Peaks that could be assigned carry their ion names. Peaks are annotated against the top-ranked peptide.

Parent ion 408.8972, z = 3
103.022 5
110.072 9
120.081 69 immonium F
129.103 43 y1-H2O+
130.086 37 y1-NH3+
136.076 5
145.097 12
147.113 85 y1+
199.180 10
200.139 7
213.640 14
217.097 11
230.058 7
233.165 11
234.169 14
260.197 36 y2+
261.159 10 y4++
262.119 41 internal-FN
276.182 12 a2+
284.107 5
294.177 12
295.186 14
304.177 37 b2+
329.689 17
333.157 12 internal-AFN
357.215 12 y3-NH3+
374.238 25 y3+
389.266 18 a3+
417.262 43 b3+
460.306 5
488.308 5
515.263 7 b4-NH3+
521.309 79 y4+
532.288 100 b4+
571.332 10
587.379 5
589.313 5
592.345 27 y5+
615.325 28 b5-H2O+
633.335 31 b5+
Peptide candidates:
1. RFLDTAFNLK	0.99
PTMs: none; Mass error: +2.9 ppm; Bond coverage: 8 of 9; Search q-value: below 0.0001; Protein: 2-oxoglutarate dehydrogenase-like, mitochondrial (Ogdhl, E9Q7L0); Order not shown by the fragments: R1-F2

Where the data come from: Taxonomy: Mus musculus. Label-free total protein approach proteomics comparing young (1 month) and aged (22 month) mouse brains. Hippocampus, frontal cortex and cerebellum from five animals per age group were analysed to assess age-related changes in energy metabolism and neurotransmission proteins. Sample details: strain: C57BL/10J; extract: SDS lysate, MED FASP LysC and trypsin digest. Cleaved with trypsin. These are HCD spectra acquired on Q Exactive HF.